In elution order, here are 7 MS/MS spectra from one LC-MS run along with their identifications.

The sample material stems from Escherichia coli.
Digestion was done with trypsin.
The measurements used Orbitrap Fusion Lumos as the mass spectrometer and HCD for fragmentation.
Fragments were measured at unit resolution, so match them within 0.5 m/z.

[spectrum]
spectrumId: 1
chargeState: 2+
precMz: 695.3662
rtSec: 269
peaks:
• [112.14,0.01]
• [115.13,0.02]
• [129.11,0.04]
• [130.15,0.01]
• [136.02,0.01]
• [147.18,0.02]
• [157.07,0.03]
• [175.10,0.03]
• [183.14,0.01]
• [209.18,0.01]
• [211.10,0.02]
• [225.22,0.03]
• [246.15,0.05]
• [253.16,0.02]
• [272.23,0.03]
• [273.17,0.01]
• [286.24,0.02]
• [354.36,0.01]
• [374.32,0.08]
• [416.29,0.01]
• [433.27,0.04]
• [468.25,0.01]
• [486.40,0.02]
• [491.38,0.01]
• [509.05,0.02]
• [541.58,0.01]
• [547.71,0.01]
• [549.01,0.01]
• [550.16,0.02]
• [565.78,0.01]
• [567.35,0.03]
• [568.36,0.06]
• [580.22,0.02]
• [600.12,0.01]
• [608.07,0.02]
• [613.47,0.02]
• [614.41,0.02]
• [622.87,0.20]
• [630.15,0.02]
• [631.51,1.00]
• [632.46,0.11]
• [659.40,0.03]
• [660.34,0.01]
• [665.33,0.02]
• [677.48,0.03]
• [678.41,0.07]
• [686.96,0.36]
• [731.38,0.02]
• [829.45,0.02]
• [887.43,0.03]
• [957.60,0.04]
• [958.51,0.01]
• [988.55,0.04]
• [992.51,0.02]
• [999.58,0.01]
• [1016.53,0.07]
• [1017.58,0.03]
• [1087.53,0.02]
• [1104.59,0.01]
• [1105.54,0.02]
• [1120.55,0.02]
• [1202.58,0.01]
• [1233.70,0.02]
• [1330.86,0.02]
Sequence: RLYPENNEARK
Estimated probability: 99%
Fragment annotation:
y1	147.18
y3	374.32
y8	957.60
y9	1120.55
y10	1233.70
b3	433.27
b5	659.40
b7	887.43
b8	1016.53
b9	1087.53
a8	988.55
b5 M+1	660.34
y8 M+1	958.51
b8 M+1	1017.58

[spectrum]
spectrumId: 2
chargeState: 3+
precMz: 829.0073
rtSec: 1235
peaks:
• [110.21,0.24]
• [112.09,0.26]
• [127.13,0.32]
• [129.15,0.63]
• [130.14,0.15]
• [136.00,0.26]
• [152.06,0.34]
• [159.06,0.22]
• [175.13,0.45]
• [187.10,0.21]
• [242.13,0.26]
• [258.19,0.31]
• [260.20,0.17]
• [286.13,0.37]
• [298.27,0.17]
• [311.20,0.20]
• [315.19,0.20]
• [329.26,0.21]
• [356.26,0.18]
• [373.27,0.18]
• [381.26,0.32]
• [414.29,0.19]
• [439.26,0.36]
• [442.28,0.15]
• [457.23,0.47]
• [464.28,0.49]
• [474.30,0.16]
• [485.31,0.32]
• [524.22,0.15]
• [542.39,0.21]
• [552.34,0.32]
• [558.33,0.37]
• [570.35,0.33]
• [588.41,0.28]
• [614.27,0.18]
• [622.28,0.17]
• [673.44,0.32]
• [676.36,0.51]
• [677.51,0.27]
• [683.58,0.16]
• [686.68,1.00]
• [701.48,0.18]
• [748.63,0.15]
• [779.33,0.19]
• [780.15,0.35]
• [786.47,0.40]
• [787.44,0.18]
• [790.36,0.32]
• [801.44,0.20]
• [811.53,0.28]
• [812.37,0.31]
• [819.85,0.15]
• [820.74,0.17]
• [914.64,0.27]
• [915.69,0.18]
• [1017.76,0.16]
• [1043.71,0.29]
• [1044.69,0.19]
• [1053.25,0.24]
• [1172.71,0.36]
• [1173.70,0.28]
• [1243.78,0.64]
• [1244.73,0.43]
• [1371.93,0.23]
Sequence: WGHAGSDSTHMEDFHNPDGTMR
Estimated probability: 90%
Fragment annotation:
y1	175.13
y4	464.28
y6	676.36
y7	790.36
y18++	1017.76
y19++	1053.25
b3	381.26
b7++	356.26
b14++	780.15
imm H	110.21
imm W	159.06
y6 M+1	677.51

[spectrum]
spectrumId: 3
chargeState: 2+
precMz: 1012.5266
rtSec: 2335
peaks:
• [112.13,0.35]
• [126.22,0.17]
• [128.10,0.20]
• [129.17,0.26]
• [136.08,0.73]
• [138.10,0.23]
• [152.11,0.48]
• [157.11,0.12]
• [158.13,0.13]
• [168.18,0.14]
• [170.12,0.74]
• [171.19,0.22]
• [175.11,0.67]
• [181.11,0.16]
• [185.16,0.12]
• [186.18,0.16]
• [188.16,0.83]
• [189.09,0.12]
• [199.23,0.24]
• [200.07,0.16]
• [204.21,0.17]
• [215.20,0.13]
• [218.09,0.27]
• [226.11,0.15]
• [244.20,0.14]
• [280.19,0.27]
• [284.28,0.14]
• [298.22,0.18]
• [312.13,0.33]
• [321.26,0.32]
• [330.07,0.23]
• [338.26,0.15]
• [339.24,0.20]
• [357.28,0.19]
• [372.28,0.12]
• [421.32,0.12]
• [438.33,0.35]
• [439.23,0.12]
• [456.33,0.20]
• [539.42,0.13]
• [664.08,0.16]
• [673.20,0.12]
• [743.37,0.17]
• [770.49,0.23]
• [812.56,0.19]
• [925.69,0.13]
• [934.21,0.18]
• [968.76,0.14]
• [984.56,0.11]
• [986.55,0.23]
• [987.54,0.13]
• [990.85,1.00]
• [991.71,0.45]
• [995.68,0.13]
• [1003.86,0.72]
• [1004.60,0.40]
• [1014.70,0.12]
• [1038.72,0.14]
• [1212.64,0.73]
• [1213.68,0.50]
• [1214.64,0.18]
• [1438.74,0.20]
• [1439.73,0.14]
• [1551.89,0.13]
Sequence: GTPTVISRPESEFTAIYR
Estimated probability: 90%
Fragment annotation:
y1	175.11
y2	338.26
y6	770.49
y8	986.55
y10	1212.64
b4	357.28
b5	456.33
b8	812.56
b10	1038.72
b17++	925.69
y1-H2O	157.11
y1-NH3	158.13
y12-NH3	1438.74
y13-NH3	1551.89
b4-H2O	339.24
b5-H2O	438.33
prec-H2O++	1003.86
imm Y	136.08
b5-H2O M+1	439.23
y8 M+1	987.54
y10 M+1	1213.68
y12-NH3 M+1	1439.73

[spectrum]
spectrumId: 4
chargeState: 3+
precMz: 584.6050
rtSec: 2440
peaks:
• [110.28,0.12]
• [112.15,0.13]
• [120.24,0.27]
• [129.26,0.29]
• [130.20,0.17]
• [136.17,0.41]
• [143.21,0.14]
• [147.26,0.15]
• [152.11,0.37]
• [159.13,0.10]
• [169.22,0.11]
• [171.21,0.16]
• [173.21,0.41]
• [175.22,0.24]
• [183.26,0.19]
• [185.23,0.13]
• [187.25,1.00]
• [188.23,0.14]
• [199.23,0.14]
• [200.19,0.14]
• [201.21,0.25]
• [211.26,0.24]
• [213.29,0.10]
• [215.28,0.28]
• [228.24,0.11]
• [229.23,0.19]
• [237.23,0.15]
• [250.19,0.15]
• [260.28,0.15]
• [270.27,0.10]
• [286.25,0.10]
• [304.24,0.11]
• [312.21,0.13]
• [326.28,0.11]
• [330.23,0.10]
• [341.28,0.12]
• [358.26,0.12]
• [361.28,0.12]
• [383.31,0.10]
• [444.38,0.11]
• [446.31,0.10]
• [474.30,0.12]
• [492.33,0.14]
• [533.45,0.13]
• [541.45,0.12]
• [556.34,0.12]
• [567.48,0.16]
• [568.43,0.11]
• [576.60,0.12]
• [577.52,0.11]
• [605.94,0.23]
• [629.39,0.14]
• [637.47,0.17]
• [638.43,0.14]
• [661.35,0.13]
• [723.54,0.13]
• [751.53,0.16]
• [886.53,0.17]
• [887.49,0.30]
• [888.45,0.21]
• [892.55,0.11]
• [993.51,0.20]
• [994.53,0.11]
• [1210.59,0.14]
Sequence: TILDVGC[Carbamidomethyl]GSGYHMWR
Estimated probability: 98%
Fragment annotation:
y1	175.22
y2	361.28
y3	492.33
y4	629.39
y8	993.51
y10	1210.59
y10++	605.94
b2	215.28
y3-H2O	474.30
a2	187.25
imm H	110.28
imm Y	136.17
imm W	159.13
y8 M+1	994.53

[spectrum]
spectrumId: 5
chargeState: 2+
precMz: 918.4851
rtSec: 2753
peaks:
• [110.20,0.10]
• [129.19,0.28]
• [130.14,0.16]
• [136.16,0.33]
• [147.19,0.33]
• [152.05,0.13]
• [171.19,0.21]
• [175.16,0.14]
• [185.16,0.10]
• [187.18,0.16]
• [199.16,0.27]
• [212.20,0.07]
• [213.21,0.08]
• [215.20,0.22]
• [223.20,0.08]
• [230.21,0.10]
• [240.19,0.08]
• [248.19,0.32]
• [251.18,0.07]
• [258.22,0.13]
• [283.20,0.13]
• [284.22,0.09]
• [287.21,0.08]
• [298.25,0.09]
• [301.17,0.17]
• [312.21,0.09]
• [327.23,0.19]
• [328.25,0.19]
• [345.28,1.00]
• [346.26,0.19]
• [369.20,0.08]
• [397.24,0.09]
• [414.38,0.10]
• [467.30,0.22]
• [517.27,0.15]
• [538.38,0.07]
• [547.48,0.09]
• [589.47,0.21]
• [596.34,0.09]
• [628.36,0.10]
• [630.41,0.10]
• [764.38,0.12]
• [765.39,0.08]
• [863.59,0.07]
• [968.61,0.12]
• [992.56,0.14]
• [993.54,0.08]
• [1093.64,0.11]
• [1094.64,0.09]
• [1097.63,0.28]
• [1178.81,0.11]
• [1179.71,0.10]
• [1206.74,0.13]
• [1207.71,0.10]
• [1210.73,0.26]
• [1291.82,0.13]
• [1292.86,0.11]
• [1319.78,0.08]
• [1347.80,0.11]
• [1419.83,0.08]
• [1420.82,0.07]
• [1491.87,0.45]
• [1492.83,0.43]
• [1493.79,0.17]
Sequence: YFRPAEVETLLGDPTK
Estimated probability: 99%
Fragment annotation:
y1	147.19
y2	248.19
y3	345.28
y5	517.27
y6	630.41
b3	467.30
b6	764.38
b7	863.59
b8	992.56
b9	1093.64
b10	1206.74
b11	1319.78
b13	1491.87
y1-H2O	129.19
y2-H2O	230.21
y3-H2O	327.23
b9-H2O++	538.38
a2	283.20
b9++ or b4-NH3	547.48
b6 M+1	765.39
b8 M+1	993.54
b9 M+1	1094.64
b10 M+1	1207.71
b13 M+1	1492.83

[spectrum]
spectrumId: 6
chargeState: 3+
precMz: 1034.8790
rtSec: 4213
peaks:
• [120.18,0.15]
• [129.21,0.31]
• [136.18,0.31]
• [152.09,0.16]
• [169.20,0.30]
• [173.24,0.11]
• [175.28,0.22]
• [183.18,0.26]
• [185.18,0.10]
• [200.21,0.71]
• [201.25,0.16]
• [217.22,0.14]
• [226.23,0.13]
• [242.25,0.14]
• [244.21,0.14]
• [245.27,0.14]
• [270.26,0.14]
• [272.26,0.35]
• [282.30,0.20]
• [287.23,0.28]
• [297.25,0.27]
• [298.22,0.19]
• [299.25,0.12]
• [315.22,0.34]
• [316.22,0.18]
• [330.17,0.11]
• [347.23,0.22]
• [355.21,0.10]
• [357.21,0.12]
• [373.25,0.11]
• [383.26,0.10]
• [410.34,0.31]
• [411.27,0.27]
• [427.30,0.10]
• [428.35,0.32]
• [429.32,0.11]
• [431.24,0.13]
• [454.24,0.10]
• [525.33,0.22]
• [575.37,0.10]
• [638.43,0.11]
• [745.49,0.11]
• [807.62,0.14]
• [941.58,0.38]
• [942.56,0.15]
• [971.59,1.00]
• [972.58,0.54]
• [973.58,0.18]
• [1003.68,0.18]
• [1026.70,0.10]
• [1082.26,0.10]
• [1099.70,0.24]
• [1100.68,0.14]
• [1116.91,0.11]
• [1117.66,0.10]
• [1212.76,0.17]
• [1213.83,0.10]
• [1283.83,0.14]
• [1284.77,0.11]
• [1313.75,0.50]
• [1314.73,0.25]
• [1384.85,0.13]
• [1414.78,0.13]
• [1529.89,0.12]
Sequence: AQFPALQDAGVYLDSAATALKPEAVVEATR
Estimated probability: 90%
Fragment annotation:
y1	175.28
y5	575.37
y7	745.49
y7++	373.25
y9	971.59
y10	1099.70
y11	1212.76
y12	1283.83
y13	1384.85
y16++	807.62
y22++	1116.91
b2	200.21
b26++	1313.75
b2-NH3	183.18
b4-NH3	427.30
b3-NH3 or y3-NH3	330.17
y3 or b3	347.23
imm F	120.18
imm Y	136.18
y9 M+1	972.58
y10 M+1	1100.68
y11 M+1	1213.83
y12 M+1	1284.77

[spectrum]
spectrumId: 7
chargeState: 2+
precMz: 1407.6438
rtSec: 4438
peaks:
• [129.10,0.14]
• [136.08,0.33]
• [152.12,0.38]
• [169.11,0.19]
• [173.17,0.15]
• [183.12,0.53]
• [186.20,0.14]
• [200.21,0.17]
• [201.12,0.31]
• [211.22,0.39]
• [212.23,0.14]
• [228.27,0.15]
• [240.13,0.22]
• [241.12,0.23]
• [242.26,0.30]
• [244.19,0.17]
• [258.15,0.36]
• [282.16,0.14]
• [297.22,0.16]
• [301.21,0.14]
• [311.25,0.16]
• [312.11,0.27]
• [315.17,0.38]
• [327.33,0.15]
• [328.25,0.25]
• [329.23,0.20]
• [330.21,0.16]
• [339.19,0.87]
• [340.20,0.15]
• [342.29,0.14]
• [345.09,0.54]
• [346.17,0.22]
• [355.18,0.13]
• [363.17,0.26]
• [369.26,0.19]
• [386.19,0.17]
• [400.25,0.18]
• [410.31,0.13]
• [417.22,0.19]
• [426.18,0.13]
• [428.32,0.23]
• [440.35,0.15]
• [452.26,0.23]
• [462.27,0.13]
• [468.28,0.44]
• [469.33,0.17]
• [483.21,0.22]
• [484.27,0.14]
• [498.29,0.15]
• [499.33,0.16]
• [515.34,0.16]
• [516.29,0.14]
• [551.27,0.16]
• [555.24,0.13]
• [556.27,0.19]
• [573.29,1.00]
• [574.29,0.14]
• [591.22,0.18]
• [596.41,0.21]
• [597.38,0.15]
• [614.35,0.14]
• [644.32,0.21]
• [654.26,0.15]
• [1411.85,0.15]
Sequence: AENISVAQYC[Carbamidomethyl]QMANYLAENAPLQES
Estimated probability: 90%
Fragment annotation:
y3	363.17
y5	573.29
y6	644.32
b2	201.12
b3	315.17
b4	428.32
b5	515.34
b6	614.35
y5-NH3	556.27
b2-H2O	183.12
b3-H2O	297.22
b4-H2O	410.31
b5-NH3	498.29
b6-H2O	596.41
a2	173.17
a4	400.25
imm Y	136.08
y5 M+1	574.29